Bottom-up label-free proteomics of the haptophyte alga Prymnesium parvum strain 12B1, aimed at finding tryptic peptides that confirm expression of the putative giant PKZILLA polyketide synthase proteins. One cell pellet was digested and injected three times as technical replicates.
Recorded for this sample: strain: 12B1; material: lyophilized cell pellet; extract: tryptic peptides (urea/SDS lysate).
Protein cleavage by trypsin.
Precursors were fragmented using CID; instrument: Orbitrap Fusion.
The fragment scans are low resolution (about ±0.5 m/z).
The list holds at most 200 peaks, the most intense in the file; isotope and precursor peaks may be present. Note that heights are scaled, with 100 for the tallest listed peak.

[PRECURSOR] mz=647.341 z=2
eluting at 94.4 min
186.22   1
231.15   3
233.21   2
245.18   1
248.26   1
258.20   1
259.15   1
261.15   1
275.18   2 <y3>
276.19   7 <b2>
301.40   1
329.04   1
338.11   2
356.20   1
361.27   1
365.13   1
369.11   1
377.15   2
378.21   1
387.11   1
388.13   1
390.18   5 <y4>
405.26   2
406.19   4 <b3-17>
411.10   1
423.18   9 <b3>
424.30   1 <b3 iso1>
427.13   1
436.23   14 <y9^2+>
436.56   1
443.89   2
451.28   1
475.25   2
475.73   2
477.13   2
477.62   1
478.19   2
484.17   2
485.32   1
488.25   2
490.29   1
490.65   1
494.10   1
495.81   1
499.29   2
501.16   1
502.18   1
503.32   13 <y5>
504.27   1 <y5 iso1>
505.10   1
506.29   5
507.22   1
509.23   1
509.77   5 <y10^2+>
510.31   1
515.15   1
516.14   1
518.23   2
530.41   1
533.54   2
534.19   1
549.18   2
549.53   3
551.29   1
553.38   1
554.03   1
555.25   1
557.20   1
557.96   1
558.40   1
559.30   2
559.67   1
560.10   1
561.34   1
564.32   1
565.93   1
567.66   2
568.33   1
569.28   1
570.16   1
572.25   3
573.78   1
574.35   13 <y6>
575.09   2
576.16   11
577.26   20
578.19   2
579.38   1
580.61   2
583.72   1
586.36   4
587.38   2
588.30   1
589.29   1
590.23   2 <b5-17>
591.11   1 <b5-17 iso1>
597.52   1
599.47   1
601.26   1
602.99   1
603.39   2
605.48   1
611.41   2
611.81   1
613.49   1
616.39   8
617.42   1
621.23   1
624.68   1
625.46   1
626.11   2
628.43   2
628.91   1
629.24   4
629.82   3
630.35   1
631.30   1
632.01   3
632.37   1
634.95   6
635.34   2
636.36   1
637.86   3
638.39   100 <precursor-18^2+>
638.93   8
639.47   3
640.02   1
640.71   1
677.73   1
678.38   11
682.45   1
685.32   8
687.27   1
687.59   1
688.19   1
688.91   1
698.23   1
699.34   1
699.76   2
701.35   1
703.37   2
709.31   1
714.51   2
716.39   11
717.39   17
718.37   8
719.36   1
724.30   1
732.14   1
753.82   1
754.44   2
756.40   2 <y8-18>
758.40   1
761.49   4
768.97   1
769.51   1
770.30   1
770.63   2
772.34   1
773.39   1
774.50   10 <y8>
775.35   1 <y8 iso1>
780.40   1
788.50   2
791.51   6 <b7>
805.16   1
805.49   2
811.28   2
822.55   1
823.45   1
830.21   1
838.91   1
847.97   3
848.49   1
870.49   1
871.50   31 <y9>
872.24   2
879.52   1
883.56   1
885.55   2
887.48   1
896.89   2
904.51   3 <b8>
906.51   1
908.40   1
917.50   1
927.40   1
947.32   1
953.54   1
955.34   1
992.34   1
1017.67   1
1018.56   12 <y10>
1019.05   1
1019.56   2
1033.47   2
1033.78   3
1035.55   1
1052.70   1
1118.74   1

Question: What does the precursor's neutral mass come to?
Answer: Mass (neutral) 1292.667 Da, computed as (m/z − 1.00728) × 2.

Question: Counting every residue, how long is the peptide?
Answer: A total of 12 residues.

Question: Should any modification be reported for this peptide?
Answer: No.

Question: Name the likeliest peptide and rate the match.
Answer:
* QFFPSLAIDGAK (99%)

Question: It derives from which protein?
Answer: Protein translocase subunit SecA (AB1Y20_022758, A0AB34JJY2), residues 938 to 949.